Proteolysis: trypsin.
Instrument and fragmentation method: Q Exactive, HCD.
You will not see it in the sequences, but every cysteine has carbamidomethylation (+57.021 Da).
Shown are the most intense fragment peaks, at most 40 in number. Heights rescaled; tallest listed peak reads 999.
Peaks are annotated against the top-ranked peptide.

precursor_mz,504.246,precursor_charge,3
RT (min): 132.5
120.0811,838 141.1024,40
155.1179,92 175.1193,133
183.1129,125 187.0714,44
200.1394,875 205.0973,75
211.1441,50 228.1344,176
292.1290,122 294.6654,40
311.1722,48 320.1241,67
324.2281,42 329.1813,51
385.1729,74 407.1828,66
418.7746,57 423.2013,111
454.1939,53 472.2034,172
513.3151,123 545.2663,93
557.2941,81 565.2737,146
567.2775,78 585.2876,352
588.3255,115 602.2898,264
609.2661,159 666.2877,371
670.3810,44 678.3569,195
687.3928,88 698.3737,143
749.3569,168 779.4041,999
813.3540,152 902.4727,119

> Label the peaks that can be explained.
175.1193	y1
423.2013	y3
609.2661	y5
666.2877	y6
813.3540	y7
407.1828	y7++
472.2034	b5
585.2876	b6
698.3737	b7
902.4727	b9
545.2663	y5-CH4SO
602.2898	y6-CH4SO
749.3569	y7-CH4SO
454.1939	b5-H2O
567.2775	b6-H2O
557.2941	a6
670.3810	a7
385.1729	int(PTGE)
120.0811	immonium F

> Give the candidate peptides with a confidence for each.
  SPTGEIIFGGETM[Oxidation]R (0.99)
Likely co-fragmented peptide: NITLNFER [z=2] - b2 228.1344, b3 329.1813, y4 565.2737, y5 678.3569, y6 779.4041